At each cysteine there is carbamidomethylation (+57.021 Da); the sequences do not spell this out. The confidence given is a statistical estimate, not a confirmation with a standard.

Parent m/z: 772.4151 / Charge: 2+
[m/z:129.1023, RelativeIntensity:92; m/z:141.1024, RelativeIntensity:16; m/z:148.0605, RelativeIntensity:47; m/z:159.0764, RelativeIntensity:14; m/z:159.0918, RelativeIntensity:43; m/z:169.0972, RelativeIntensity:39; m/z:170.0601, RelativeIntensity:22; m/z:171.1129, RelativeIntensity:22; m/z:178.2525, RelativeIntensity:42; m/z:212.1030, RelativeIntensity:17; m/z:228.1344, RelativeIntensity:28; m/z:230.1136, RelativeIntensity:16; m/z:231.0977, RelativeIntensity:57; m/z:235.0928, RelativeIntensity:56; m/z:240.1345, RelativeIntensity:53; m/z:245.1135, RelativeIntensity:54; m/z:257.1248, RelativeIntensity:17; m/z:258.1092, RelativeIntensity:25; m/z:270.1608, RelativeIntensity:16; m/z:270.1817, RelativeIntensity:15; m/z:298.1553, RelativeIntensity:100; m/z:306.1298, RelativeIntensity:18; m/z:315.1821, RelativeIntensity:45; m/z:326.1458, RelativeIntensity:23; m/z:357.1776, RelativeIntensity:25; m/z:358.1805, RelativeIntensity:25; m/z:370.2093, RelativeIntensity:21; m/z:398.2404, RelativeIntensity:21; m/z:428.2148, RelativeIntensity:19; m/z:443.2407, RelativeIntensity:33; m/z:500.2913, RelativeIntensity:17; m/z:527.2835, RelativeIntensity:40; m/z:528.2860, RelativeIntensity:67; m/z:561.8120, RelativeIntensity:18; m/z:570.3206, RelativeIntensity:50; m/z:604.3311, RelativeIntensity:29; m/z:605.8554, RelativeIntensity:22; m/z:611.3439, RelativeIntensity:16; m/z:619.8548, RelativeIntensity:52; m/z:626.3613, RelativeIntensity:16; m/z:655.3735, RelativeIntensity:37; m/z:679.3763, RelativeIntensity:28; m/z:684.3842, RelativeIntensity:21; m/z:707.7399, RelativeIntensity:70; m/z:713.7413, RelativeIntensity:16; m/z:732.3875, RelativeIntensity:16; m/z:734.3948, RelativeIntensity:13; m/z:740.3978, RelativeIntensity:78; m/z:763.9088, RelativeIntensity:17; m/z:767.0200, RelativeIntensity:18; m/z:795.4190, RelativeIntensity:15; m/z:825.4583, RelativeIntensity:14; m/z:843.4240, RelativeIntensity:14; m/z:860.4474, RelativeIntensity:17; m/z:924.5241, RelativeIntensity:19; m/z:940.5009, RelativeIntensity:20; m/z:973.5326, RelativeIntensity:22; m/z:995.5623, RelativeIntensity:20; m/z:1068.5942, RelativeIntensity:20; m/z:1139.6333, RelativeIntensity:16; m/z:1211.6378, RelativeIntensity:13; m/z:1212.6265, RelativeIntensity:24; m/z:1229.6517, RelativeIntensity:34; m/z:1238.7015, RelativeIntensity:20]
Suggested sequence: WKQQLQQKAVASE (99%)
Mass error: +0.1 ppm | Intensity explained: 47% | Backbone bonds with an ion: 12 of 12 | Taxon: Homo sapiens
What each peak is: 148.06 = y1, 159.08 = internal AS, 159.09 = immonium W, 171.11 = internal AV, 235.09 = y2, 257.12 = internal QQ, 298.16 = b2-NH3, 306.13 = y3, 315.18 = b2, 370.21 = internal QQL, 443.24 = b3, 561.81 = b9-NH3^2, 570.32 = b9^2, 604.33 = y6, 611.34 = b10-NH3^2, 619.85 = b10^2, 655.37 = b11^2, 679.38 = y12^2, 684.38 = b5, 732.39 = y7, 763.91 = precursor-NH3^2, 795.42 = b6-NH3, 843.42 = y8-NH3, 860.45 = y8, 940.50 = b7, 973.53 = y9, 1068.59 = b8, 1139.63 = b9, 1211.64 = y11-H2O, 1212.63 = y11-NH3, 1229.65 = y11, 1238.70 = b10

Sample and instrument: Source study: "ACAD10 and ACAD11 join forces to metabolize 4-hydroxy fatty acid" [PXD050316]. The biological material was derived from Homo sapiens. Recorded for this sample: material: cell lysate affinity pull-down; extract: anti-HA pull-down. Proteins were proteolysed with Glu-C. MS/MS on Orbitrap Fusion Lumos, fragmentation by HCD.